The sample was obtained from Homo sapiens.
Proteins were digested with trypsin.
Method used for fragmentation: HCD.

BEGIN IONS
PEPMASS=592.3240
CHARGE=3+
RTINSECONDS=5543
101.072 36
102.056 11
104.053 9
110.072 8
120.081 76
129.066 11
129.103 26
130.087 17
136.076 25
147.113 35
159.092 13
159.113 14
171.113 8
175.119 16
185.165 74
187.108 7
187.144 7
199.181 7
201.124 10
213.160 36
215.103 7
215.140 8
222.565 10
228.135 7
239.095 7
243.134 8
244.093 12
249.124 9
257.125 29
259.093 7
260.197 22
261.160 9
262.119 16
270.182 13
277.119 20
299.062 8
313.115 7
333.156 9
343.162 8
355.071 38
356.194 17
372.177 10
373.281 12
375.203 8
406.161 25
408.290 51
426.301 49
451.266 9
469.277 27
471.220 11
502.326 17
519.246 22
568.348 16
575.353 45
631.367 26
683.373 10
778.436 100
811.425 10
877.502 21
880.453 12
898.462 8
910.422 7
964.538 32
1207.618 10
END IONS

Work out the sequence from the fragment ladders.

The neutral mass calculated from the precursor m/z 592.3240 and charge 3+ is 1773.950 Da.

With water plus a proton (19.018) as the starting point, the y ladder from the C-terminus reads:
y1 147.113: +128.095 = K
y2 260.197: +113.084 = L/I
y3 373.281: +113.084 = L/I
y4 502.326: +129.045 = E
y5 631.367: +129.041 = E
y6 778.436: +147.069 = F
y7 877.502: +99.066 = V
y8 964.538: +87.036 = S
y10 1207.618: +243.080 = a gap that fits D + Q, or E + N (order open)
MH+ minus the last y ion: 567.34 = a gap, not read here

b ladder as read from the N-terminus, with a proton (1.007) as the base:
b2 213.160: +212.153 = a gap that fits L/I + V (order open)
b3 270.182: +57.022 = G
b5 469.277: +199.095 = a gap that fits A + Q (order open)
b6 568.348: +99.071 = V
b7 683.373: +115.025 = D
b8 811.425: +128.052 = Q
b9 898.462: +87.037 = S

Combined: [gap 212.153]G[gap 199.095]VDQSVFEELLK. These steps give only the mass of each gap. Read L as L or I.

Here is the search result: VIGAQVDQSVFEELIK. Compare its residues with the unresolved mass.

Gap 212.153 -> VI (212.152)
Gap 199.095 -> AQ (199.096)
Whole peptide: calculated 1773.951 Da, measured 1773.950.

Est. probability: 99%
Assigned peaks: 101.072 (Q immonium); 102.056 (E immonium); 120.081 (F immonium); 129.066 (int. GA); 129.103 (y1-H2O); 130.087 (y1-NH3); 147.113 (y1); 159.113 (int. SV-CO); 171.113 (int. IG); 185.165 (a2); 187.108 (int. SV); 187.144 (y3²⁺); 213.160 (b2); 215.103 (int. VD); 215.140 (int. EL-CO); 228.135 (int. QV); 243.134 (int. EL); 244.093 (int. DQ); 249.124 (int. FE-CO); 257.125 (int. GAQ); 259.093 (int. EE); 260.197 (y2); 270.182 (b3); 277.119 (int. FE); 343.162 (int. QVD); 356.194 (int. GAQV); 372.177 (int. EEL); 373.281 (y3); 406.161 (int. FEE); 451.266 (b5-H2O); 469.277 (b5); 471.220 (int. QVDQ); 502.326 (y4); 519.246 (int. FEEL); 568.348 (b6); 631.367 (y5); 683.373 (b7); 778.436 (y6); 811.425 (b8); 877.502 (y7); 880.453 (b9-H2O); 898.462 (b9); 964.538 (y8); 1207.618 (y10)